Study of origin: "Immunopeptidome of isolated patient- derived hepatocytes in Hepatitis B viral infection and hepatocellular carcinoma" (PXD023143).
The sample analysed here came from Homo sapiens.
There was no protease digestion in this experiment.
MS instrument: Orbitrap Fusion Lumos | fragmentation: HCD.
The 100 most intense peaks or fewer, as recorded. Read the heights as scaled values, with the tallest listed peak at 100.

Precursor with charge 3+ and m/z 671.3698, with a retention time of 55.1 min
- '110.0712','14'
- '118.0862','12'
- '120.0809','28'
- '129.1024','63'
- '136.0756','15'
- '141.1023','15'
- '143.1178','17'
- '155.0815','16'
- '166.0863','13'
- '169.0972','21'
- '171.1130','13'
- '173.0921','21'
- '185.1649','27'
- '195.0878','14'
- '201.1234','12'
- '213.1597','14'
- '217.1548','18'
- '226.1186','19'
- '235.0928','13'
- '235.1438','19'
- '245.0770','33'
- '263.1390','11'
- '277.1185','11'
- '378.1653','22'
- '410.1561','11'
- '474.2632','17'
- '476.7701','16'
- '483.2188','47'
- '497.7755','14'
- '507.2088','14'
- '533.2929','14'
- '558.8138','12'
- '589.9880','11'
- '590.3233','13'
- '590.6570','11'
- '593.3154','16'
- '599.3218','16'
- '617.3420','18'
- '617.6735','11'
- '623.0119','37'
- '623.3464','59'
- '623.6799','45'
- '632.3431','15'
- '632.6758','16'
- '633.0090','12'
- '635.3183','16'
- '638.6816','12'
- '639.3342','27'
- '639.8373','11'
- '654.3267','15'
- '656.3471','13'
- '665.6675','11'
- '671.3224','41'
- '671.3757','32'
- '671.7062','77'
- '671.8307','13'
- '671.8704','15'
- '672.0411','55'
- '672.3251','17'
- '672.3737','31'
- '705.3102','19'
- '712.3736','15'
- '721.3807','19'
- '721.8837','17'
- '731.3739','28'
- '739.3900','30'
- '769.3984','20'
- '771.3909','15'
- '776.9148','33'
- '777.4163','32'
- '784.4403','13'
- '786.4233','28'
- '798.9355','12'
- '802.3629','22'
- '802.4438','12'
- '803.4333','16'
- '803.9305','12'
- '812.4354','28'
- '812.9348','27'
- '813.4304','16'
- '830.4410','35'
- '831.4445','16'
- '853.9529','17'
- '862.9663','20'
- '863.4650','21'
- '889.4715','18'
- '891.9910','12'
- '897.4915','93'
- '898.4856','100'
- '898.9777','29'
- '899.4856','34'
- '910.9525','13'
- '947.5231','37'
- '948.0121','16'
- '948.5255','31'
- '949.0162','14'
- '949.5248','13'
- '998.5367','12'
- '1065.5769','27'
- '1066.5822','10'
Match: (ac)-ASGNARIGKPAPDFKATAVV [confident]
Mods: acetylation on the N-terminus
Calculated monoisotopic mass: 2011.0851 Da
Mass error: +1.2 ppm
Bonds covered: 11 of 19
Protein: Peroxiredoxin-2 (PRDX2, P32119)
Residues whose order the peaks leave open: A1-I7, P12-D13, F14-K15
Assigned peaks: 898.4856 [b18++], 897.4915 [b9], 947.5231 [y9], 776.9148 [b15++], 777.4163 [b15++ isotope], 948.5255 [y9 isotope], 120.0809 [immonium F], 812.4354 [b16++], 639.3342 [b13++], 1065.5769 [b11], 812.9348 [b16++ isotope], 173.0921 [a2], 863.4650 [b17++ isotope], 769.3984 [b8], 862.9663 [b17++], 217.1548 [y2], 889.4715 [b18-H2O++], 474.2632 [y9++], 853.9529 [b17-H2O++], 803.4333 [b16-H2O++], 948.0121 [b19++], 813.4304 [b16++ 2nd isotope], 712.3736 [b7], 533.2929 [b11++], 497.7755 [b10++], 949.5248 [y9 2nd isotope], 118.0862 [y1], 803.9305 [b16-H2O++ isotope], 639.8373 [b13++ isotope], 1066.5822 [b11 isotope]